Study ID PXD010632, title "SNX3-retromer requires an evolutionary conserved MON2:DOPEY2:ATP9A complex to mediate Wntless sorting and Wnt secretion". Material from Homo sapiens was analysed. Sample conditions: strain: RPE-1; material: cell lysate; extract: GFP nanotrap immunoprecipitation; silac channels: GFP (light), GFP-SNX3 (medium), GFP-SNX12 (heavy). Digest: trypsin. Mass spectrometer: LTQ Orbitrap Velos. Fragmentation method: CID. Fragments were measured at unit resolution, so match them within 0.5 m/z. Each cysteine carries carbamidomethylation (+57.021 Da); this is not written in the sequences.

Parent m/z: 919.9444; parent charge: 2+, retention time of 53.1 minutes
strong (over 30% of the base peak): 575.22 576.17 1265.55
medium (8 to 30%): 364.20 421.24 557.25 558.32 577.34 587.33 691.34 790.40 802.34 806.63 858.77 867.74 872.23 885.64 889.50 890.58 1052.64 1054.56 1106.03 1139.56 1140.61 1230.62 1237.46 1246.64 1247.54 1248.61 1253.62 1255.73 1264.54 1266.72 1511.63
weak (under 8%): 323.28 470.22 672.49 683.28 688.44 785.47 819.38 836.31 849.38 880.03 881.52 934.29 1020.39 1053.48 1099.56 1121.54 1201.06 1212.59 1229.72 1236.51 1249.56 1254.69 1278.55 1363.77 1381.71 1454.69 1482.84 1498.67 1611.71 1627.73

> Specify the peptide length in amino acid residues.
Residues: 16.

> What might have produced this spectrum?
NLTEQNSYSNIPHEGK[Label:13C(6)15N(2)] (confident)

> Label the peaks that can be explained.
y(5) at 575.22 | y(5)+i at 576.17 | b(11) at 1264.54 | y(8) at 889.50 | y(11) at 1253.62 | y(14)(2+) at 806.63 | y(8)+i at 890.58 | b(11)-17 at 1247.54 | b(11)-18 at 1246.64 | b(11)-17+i at 1248.61 | y(5)-18 at 557.25 | y(9) at 1052.64 | y(10) at 1139.56 | y(7) at 802.34 | y(12)(2+) at 691.34 | y(10)+i at 1140.61 | b(6)-17 at 683.28 | b(9)-17 at 1020.39 | b(14) at 1627.73 | y(9)+i at 1053.48 | y(6) at 688.44 | y(10)-18 at 1121.54 | y(11)+i at 1254.69 | y(12) at 1381.71 | y(14) at 1611.71 | y(12)-18 at 1363.77 | y(3)-18 at 323.28 | b(13) at 1498.67 | y(7)-17 at 785.47

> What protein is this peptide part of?
Constitutive coactivator of PPAR-gamma-like protein 1 (FAM120A, Q9NZB2), residues 411 to 426 (other genes whose proteins hold it: 1).

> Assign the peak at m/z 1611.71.
The annotation at m/z 1611.71 is y(14), which stands for the last 14 residues (TEQNSYSNIPHEGK), charge 1+.